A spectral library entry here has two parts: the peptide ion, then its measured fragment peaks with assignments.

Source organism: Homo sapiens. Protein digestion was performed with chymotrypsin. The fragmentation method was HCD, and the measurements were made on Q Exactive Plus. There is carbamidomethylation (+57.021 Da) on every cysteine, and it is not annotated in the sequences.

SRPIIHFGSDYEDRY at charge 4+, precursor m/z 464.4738
101.071 | 9
102.055 | 14 (E immonium)
107.049 | 4
110.072 | 21 (H immonium)
119.049 | 7
119.085 | 4
120.081 | 20 (F immonium)
129.102 | 15
135.080 | 5
136.075 | 100 (Y immonium)
165.055 | 5
165.532 | 4
166.086 | 11
167.056 | 5
182.081 | 14 (y1)
205.096 | 4 (internal FG)
210.026 | 5
223.063 | 8
224.064 | 8
227.115 | 4 (b2-NH3)
244.140 | 8 (b2)
255.108 | 6
262.119 | 4
272.132 | 4 (internal DR)
290.145 | 11
300.061 | 6
328.197 | 5
338.181 | 10 (y2)
338.713 | 5
352.713 | 22 (b6++)
356.070 | 7
359.029 | 9
360.029 | 11
361.025 | 46
383.163 | 4
395.258 | 4
399.236 | 5
407.153 | 4 (internal FGSD)
419.186 | 6
426.245 | 5 (b7++)
429.083 | 4
431.087 | 40
447.118 | 8
450.240 | 8
452.499 | 6
453.206 | 28 (y3)
454.754 | 4 (b8++)
455.260 | 7
484.775 | 5
489.267 | 4 (b9-H2O++)
498.272 | 10 (b9++)
509.273 | 7
512.318 | 7
539.364 | 5 (a5)
546.781 | 5 (b10-H2O++)
547.291 | 5
555.787 | 79 (b10++)
564.241 | 18 (y4-H2O)
567.358 | 18 (b5)
582.253 | 30 (y4)
623.318 | 6
704.414 | 12 (b6)
867.426 | 5
1318.025 | 4
Confidence in the match: high

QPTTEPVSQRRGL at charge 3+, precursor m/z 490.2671
101.071 | 4 (a1)
102.055 | 6 (E immonium)
110.071 | 11
120.081 | 8
129.102 | 20
130.086 | 3
131.081 | 13
132.102 | 6 (y1)
133.061 | 5
136.076 | 7
143.081 | 5
156.077 | 13
157.097 | 5
159.076 | 12
166.086 | 4
169.097 | 5
169.133 | 3
175.107 | 6 (internal TT-CO)
178.052 | 4
180.113 | 5
181.097 | 13
182.081 | 5
185.092 | 6 (internal TT-H2O)
191.084 | 4
203.102 | 5 (internal TT)
208.108 | 14 (b2-H2O)
209.092 | 17 (b2-NH3)
210.025 | 6
236.149 | 6
240.134 | 4
251.105 | 3
274.103 | 3
341.178 | 3
375.165 | 5
377.196 | 5
393.176 | 5
400.230 | 8
446.568 | 24
447.584 | 3 (y12+++)
447.718 | 9
448.267 | 5
456.772 | 69 (y8++)
472.218 | 3
476.265 | 8
478.261 | 5
484.263 | 100 (prec-H2O+++)
512.289 | 5 (y9-H2O++)
515.278 | 3
521.293 | 25 (y9++)
539.244 | 7 (b5-H2O)
547.301 | 15
560.832 | 4
565.798 | 5
571.817 | 31 (y10++)
600.328 | 5
604.339 | 5
605.306 | 5
613.341 | 4 (y11-H2O++)
622.341 | 54 (y11++)
670.864 | 3 (y12++)
671.364 | 4 (y12++ M+1)
699.390 | 6 (y6-NH3)
707.332 | 10
822.357 | 17
Confidence in the match: high